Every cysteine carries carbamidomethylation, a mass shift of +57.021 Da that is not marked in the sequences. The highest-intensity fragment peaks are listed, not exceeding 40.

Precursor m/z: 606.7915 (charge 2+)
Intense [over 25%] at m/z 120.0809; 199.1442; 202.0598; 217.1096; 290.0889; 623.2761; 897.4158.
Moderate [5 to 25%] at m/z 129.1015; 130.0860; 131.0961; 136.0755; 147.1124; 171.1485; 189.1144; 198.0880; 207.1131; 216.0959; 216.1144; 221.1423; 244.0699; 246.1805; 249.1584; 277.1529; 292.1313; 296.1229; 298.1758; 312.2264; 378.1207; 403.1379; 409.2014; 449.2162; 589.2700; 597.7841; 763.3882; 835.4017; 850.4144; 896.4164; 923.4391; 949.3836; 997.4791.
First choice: QSFSSTVDDVK
Confidence: 99%
Other possibilities: none found
Modified residues: none | Chemical formula: C51H81N13O21 | Calculated mass: 1211.5670 Da | Bond coverage: 5 of 10 | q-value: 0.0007 | Taxon: Physcomitrium patens | Neutral mass: 1211.568 Da
Assigned peaks: F immonium 120.0809, y2 246.1805, parent-18^2 597.7841, y9 997.4791, y1 147.1124, y1-18 129.1015, y8 850.4144, y1-17 130.0860, b2-18 198.0880, y7 763.3882, b9-18 949.3836, b2 216.0959

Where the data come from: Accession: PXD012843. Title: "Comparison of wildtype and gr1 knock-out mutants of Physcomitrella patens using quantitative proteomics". Source organism: Physcomitrium patens. The sample: material: protonema; treatment: low light; mixed genotypes: wild type background (plastid roGFP2 sensor line) and gr1 knockout. The proteins underwent trypsin digestion. Acquired on Q Exactive with HCD.